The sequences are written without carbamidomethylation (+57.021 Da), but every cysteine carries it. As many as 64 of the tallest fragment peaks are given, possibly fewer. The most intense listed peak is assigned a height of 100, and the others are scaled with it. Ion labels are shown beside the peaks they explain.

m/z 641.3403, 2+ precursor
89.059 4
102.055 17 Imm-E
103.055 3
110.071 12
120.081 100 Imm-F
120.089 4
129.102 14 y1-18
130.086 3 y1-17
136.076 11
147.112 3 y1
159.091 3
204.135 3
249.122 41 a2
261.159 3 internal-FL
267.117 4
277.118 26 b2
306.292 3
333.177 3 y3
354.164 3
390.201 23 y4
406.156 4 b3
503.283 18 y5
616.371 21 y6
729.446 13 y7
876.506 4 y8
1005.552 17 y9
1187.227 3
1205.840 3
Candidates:
1. FEEFLLLGGEK, probability 99%
Chemical formula: C61H92N12O18
Share of listed intensity explained: 85%
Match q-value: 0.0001

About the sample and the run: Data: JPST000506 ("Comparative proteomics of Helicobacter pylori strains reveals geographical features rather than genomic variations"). The peptides result from digestion with trypsin.